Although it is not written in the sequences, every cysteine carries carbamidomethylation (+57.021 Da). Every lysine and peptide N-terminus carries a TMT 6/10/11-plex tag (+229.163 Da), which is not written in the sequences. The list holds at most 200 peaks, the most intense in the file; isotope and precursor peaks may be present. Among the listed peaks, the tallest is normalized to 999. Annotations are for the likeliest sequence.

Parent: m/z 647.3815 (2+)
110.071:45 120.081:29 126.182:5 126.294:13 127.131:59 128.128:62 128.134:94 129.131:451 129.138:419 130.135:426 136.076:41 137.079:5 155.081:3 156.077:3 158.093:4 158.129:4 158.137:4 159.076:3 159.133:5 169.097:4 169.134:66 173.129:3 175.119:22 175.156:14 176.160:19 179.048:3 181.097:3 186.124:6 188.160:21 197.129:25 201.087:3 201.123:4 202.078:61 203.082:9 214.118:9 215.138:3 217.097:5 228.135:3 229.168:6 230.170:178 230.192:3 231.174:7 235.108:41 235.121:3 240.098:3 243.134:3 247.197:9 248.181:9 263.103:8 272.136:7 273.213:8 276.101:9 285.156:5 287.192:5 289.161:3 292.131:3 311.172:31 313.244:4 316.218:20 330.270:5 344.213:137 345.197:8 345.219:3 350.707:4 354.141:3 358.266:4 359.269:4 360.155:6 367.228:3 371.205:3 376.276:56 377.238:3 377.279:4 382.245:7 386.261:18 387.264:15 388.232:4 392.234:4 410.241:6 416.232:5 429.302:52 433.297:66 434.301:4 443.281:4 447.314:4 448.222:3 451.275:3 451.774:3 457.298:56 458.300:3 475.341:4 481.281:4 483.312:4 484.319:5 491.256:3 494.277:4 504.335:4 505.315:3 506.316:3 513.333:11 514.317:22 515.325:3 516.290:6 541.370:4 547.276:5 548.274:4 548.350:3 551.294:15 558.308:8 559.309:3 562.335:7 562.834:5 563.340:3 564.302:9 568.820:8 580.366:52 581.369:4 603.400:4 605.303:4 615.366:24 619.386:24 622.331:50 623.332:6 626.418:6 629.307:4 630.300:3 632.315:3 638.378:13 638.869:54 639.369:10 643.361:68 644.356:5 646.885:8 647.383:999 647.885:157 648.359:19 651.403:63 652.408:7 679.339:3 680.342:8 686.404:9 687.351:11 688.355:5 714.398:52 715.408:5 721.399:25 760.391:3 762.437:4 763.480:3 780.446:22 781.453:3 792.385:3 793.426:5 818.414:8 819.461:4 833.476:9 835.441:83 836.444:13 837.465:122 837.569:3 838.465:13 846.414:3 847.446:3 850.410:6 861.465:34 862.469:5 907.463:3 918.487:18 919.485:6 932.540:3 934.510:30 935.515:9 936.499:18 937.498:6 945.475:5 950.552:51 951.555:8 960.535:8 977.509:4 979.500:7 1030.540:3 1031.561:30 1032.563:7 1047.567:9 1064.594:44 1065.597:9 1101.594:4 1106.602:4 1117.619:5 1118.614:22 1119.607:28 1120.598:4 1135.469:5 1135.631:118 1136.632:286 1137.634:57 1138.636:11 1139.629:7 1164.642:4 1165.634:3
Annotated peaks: 647.383 -> precursor++; 129.131 -> reporter ion; 130.135 -> reporter ion; 129.138 -> reporter ion; 230.170 -> intact tag; 647.885 -> precursor++ isotope; 344.213 -> b_1; 837.465 -> y_6; 128.134 -> reporter ion; 643.361 -> b_4; 433.297 -> y_2; 651.403 -> y_4; 128.128 -> reporter ion; 127.131 -> reporter ion; 457.298 -> b_2; 376.276 -> y_1; 638.869 -> precursor-NH3++; 580.366 -> y_3; 714.398 -> b_5; 429.302 -> a_2; 950.552 -> y_7; 861.465 -> b_6; 120.081 -> immonium F; 615.366 -> a_4; 780.446 -> y_5; 514.317 -> b_3; 316.218 -> a_1; 918.487 -> b_7; 638.378 -> precursor-H2O++; 838.465 -> y_6 isotope; 639.369 -> precursor-NH3++ isotope; 833.476 -> a_6; 686.404 -> a_5; 951.555 -> y_7 isotope; 231.174 -> intact tag isotope; 652.408 -> y_4 isotope; 919.485 -> b_7 isotope; 862.469 -> b_6 isotope; 715.408 -> b_5 isotope; 762.437 -> y_5-H2O; 434.301 -> y_2 isotope; 358.266 -> y_1-H2O; 581.369 -> y_3 isotope; 377.279 -> y_1 isotope; 819.461 -> y_6-H2O; 781.453 -> y_5 isotope; 345.219 -> b_1 isotope; 458.300 -> b_2 isotope; 932.540 -> y_7-H2O; 515.325 -> b_3 isotope
Shortlist:
1. NLGEAFGK (likely, 65%)
2. NIGEAFGK (long shot, 35%)
The sequence fits with Ile and with Leu.

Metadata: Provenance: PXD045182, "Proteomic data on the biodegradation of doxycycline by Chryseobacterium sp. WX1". Sampled organism(s): Chryseobacterium sp. P567. Cleaved with trypsin. Which instrument and fragmentation? Orbitrap Exploris 480 and HCD.